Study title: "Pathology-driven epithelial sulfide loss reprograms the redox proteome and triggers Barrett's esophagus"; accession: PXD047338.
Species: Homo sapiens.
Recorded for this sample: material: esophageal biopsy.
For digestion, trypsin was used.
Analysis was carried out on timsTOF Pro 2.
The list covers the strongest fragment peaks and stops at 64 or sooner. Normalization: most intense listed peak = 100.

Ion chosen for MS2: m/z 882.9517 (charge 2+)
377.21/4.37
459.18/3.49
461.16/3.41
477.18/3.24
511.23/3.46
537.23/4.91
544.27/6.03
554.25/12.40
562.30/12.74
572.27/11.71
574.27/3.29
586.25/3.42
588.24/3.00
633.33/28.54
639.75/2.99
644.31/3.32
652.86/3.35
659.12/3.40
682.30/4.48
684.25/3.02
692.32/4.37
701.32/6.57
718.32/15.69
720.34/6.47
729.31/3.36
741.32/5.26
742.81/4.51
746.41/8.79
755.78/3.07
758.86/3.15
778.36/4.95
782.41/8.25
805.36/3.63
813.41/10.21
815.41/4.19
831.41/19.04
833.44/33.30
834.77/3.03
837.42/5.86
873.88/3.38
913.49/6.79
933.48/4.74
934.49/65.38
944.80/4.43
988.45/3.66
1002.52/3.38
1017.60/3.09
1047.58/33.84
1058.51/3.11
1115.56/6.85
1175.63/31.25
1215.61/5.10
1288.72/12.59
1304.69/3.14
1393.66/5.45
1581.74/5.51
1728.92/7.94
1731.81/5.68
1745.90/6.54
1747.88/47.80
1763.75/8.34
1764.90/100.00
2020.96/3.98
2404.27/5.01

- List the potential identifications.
  SNTSSLQITSIANATTR
Assignment confidence: 0.99

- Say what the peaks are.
  y(3) at 377.21, y(5) at 562.30, y(6) at 633.33, y(7) at 746.41, y(8) at 833.44, y(9) at 934.49, y(10) at 1047.58, y(11) at 1175.63, y(12) at 1288.72, y(15)++ at 782.41, b(7) at 718.32, b(8) at 831.41, b(5)-H2O at 459.18, b(6)-H2O at 572.27, b(7)-NH3 at 701.32, b(8)-H2O at 813.41, b(11)-NH3 at 1115.56, precursor at 1764.90